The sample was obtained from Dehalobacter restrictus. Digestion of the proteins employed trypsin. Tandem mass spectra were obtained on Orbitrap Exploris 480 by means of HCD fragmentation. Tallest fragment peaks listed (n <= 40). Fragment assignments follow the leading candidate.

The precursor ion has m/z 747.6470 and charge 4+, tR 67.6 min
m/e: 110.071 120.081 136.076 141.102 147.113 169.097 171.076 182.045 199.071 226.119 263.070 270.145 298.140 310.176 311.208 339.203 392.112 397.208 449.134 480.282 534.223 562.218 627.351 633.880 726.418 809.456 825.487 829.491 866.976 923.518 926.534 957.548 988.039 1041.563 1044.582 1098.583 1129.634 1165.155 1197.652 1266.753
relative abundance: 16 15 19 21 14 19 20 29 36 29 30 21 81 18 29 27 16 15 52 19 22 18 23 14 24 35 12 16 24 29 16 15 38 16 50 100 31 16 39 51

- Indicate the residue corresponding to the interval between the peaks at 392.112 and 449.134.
  The step is 57.022; glycine (G) has residue mass 57.021 and matches it.

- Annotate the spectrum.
  147.113,y1 +K
829.491,y7
957.548,y8 +Q
1266.753,y11 +PVI
633.880,y11++
866.976,y15++
923.518,y16++ +I
988.039,y17++ +E
1044.582,y18++ +L
1129.634,y20++ +GI
1165.155,y21++ +A
809.456,y22+++ +P
263.070,b2 +DM(ox)
392.112,b3 +E
449.134,b4 +G
562.218,b5 +I
199.071,b2-CH4SO
534.223,a5
141.102,int(PA-CO)
169.097,int(PA)
226.119,int(PAG)
339.203,int(GIPA)
397.208,int(EGIP)
110.071,imm. H

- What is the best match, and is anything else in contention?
  DM(ox)EGIPAGILEINSQHPVIQGINELRK
Confidence in the match: 0.99
Not ruled out: none found